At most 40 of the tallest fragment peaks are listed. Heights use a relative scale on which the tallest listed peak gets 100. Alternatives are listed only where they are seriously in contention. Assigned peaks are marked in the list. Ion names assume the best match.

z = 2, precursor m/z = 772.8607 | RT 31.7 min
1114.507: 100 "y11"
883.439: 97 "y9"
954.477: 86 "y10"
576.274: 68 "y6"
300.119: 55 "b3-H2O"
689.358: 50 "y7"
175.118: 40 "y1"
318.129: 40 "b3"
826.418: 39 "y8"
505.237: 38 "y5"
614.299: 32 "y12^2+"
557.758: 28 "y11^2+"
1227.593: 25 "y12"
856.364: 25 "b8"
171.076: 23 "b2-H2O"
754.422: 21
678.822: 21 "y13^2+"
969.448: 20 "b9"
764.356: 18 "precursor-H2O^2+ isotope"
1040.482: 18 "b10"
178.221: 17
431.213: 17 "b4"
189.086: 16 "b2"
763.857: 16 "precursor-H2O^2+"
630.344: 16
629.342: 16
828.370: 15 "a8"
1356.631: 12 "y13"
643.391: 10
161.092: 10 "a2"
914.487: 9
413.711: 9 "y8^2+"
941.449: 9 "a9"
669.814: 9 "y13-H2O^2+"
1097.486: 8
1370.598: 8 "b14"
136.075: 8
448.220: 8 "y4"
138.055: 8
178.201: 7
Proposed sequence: STELC[+57.0215]AGHLAGGTDR [99%]
Modified residues: carbamidomethylation on C5 | Species: Macaca mulatta | Neutral mass: 1543.707 Da | Order not fixed by the main ion series: S1-T2, G12-D14

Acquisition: Source organism: Macaca mulatta. Recorded for this sample: material: depleted plasma; health: cortical injury of primary motor cortex; time: 14 days after injury (before second infusion). The peptides come from proteins digested with trypsin. Data were collected with HCD fragmentation on Orbitrap Fusion Lumos.